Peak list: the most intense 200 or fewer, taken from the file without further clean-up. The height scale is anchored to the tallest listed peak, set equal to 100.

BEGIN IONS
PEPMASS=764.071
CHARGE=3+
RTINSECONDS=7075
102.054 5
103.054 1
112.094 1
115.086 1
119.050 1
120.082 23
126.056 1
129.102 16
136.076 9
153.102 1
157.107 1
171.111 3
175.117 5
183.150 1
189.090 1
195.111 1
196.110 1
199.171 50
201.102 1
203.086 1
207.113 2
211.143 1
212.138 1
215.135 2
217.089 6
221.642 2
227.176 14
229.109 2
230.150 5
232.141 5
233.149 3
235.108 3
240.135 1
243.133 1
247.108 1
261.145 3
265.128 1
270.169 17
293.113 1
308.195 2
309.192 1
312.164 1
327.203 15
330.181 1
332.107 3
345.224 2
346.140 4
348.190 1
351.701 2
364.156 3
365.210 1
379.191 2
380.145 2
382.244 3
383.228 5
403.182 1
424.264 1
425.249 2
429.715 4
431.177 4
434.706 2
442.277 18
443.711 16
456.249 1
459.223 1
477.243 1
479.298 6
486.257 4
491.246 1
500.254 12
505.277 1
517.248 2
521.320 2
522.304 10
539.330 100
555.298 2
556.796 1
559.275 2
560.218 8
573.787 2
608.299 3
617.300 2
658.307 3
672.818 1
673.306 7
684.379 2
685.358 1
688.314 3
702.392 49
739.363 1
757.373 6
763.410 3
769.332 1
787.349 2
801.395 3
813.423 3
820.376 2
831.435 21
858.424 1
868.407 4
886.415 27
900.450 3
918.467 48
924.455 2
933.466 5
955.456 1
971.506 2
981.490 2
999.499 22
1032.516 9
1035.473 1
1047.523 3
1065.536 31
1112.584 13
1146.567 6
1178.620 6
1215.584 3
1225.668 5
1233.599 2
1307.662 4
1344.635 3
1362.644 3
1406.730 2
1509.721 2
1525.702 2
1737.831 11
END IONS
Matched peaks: y1 at 175.117 | y2 at 232.141 | y3 at 345.224 | y4 at 442.277 | y4++ at 221.642 | y5 at 539.330 | y5++ at 270.169 | y6 at 702.392 | y6++ at 351.701 | y7 at 831.435 | y8 at 918.467 | y9 at 1065.536 | y10 at 1178.620 | y11 at 1307.662 | y12 at 1406.730 | y15 at 1737.831 | y16++ at 933.466 | y18++ at 1032.516 | b2 at 227.176 | b10 at 1112.584 | b10++ at 556.796 | b11 at 1225.668 | y1-H2O at 157.107 | y4-H2O at 424.264 | y4-NH3 at 425.249 | y5-NH3 at 522.304 | y7-H2O at 813.423 | y8-H2O at 900.450 | y9-H2O at 1047.523 | y16-H2O++ at 924.455 | internal-LG at 171.111 | internal-IP-CO at 183.150 | internal-PP at 195.111 | internal-CV at 203.086 | internal-FS-CO at 207.113 | internal-IP at 211.143 | internal-TK-H2O at 212.138 | internal-TK at 230.150 | internal-FS at 235.108 | internal-EI at 243.133 | internal-EY at 293.113 | internal-PPL at 308.195 | internal-PTK-H2O at 309.192 | internal-PTK at 327.203 | internal-IFS-H2O at 330.181 | internal-PMC at 332.107 | internal-IFS at 348.190 | internal-SEY at 380.145 | internal-PMCV at 431.177 | internal-PTKPM at 555.298 | internal-PMCVE at 560.218 | internal-PTKPMC at 658.307 | internal-PMCVEI at 673.306 | imm. E at 102.054 | imm. F at 120.082 | imm. Y at 136.076
Rank 1: LIPTKPMCVEIFSEYPPLGR
Assignment confidence: 99%
Molecular formula: C106H168N24O28S2; Theoretical neutral mass: 2289.1901 Da; Cleavages seen: 15 of 19; Observed mass: 2289.191 Da

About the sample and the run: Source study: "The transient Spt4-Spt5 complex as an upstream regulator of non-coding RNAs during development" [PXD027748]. The analysed material came from Paramecium tetraurelia. Cleavage enzyme: trypsin. The instrument was Q Exactive.